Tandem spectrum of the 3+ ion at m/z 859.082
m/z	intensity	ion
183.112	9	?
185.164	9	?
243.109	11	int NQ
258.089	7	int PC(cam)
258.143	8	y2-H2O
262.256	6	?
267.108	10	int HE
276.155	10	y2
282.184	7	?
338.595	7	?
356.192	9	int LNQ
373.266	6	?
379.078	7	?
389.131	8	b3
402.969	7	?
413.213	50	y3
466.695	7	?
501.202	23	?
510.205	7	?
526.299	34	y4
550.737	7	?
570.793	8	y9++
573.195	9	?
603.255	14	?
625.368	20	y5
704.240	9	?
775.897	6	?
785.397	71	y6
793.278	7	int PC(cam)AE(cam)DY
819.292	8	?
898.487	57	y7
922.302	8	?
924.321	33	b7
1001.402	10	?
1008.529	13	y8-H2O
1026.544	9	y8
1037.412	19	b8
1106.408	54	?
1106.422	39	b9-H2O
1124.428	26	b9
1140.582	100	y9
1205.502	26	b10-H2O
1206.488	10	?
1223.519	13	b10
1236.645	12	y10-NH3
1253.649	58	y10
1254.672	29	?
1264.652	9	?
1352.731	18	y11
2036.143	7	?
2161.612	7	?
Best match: MPC(cam)AE(cam)DYLSVVLNQLC(cam)VLHEK, 0.25 / (cam)-MPC(cam)AEDYLSVVLNQLC(cam)VLHEK, 0.20 / MPC(cam)AED(cam)YLSVVLNQLC(cam)VLHEK, 0.15 / M(cam)PC(cam)AEDYLSVVLNQLC(cam)VLHEK, 0.05 / other, 0.35
The doubt is over which residue is modified.

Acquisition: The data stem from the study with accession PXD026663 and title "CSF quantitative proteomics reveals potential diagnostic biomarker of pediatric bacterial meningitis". Species sampled: Homo sapiens. Conditions of this sample: material: cerebrospinal fluid. Enzyme: trypsin. Run on Q Exactive. Note that fragments of known charge are reported as if singly charged.